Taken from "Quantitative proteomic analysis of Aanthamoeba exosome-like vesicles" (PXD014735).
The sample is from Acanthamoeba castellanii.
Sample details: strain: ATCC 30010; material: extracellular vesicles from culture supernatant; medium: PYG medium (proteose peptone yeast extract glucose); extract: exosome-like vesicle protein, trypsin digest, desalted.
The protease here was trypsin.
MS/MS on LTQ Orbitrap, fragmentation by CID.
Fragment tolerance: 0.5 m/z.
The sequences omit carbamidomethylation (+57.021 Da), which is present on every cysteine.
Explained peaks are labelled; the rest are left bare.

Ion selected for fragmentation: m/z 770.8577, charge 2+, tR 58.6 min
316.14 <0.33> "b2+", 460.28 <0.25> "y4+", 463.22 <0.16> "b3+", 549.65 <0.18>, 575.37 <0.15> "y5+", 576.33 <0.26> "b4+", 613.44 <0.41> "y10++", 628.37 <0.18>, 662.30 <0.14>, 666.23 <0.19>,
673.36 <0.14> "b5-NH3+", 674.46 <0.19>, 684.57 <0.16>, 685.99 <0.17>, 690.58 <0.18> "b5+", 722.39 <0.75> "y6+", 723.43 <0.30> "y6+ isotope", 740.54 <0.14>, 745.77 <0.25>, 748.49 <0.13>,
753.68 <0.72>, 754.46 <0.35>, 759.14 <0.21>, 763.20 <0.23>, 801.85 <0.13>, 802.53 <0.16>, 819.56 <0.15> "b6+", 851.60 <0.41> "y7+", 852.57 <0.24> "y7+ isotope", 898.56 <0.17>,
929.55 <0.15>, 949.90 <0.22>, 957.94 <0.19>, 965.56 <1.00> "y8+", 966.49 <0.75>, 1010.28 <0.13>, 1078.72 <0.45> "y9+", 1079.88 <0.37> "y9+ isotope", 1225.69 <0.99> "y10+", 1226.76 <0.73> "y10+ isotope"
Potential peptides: {"WEFLNEFDDVAR": 0.99}
Modified residues: none | Elemental formula: C71H97N17O22 | Monoisotopic mass: 1539.6994 Da | Precursor mass error: +0.9 ppm | Bonds covered: 7 of 11 | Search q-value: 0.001 | Protein match: Inosineuridine preferring nucleoside hydrolase family protein (ACA1_101060, L8GG65) | Residues the ladder does not order: W1-E2, D9-R12